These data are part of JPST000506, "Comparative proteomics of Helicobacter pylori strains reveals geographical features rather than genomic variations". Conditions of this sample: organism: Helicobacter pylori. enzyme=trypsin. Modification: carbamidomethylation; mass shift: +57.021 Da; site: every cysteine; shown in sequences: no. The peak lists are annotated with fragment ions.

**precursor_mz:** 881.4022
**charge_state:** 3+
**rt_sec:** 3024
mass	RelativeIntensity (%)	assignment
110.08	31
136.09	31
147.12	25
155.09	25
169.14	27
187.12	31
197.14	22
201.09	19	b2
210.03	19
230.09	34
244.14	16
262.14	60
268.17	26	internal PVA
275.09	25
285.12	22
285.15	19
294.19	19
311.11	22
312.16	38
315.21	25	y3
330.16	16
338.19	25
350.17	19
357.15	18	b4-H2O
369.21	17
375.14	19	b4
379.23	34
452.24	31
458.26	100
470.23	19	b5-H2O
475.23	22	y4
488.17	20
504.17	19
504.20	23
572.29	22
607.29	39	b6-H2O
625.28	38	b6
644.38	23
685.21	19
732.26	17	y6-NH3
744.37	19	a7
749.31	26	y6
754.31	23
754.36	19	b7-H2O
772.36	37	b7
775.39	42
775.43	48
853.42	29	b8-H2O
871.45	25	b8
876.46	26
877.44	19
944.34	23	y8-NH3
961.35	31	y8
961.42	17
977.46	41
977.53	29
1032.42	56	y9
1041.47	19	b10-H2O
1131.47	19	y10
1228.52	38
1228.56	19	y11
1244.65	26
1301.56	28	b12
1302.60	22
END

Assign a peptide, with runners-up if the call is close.
EASSIHFVTSQNIPVAPDCNCPAK
Probability correct: 99%